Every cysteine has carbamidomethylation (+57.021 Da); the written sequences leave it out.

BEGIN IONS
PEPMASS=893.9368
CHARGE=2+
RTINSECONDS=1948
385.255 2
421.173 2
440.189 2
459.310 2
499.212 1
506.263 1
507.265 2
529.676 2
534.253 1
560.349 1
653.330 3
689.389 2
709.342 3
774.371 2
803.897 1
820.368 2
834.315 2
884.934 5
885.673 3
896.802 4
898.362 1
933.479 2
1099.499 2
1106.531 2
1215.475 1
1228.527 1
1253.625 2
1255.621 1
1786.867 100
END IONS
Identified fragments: 385.255 is y3-NH3 | 459.310 is y4 | 534.253 is b4 | 560.349 is y5 | 689.389 is y6 | 884.934 is p-H2O²⁺ | 1106.531 is y10 | 1253.625 is y11
Peptide matches:
1. LQEYFSSENETGKVR 0.90
Calculated monoisotopic mass: 1785.8533 Da
Mass error: +3.2 ppm
Intensity explained: 11%
Cleavages seen: 5 of 14
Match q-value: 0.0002
Residues the ladder does not order: L1-Y4, S6-N9, G12-R15

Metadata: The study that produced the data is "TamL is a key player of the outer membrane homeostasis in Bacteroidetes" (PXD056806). Taxonomy: Flavobacterium johnsoniae. The proteins underwent trypsin digestion. The peptides were measured on timsTOF Pro.